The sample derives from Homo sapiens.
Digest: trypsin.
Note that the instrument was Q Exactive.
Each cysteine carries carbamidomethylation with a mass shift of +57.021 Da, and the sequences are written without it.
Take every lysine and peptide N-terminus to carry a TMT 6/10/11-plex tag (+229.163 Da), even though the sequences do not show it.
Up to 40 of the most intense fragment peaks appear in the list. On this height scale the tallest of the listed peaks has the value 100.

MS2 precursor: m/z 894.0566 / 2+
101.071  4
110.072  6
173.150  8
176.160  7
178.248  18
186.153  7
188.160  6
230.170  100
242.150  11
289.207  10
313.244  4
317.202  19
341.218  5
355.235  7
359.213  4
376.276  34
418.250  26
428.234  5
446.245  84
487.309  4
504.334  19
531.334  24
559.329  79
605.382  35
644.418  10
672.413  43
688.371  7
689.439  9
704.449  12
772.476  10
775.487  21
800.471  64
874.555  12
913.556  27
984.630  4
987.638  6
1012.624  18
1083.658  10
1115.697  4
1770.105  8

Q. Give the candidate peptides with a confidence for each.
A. {"SELIQLVAVTQK": "near certain"}

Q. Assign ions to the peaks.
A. 101.071 (immonium Q), 230.170 (tag ion), 242.150 (internal IQ), 289.207 (a1), 317.202 (b1), 341.218 (internal QLV), 355.235 (internal LIQ), 376.276 (y1), 418.250 (a2), 428.234 (b2-H2O), 446.245 (b2), 487.309 (y2-NH3), 504.334 (y2), 531.334 (a3), 559.329 (b3), 605.382 (y3), 644.418 (a4), 672.413 (b4), 704.449 (y4), 772.476 (a5), 775.487 (y5), 800.471 (b5), 874.555 (y6), 913.556 (b6), 984.630 (a7), 987.638 (y7), 1012.624 (b7), 1083.658 (b8), 1115.697 (y8)

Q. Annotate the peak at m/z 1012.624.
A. m/z 1012.624 is labelled b7, which refers to the first 7 residues (SELIQLV), charge 1+.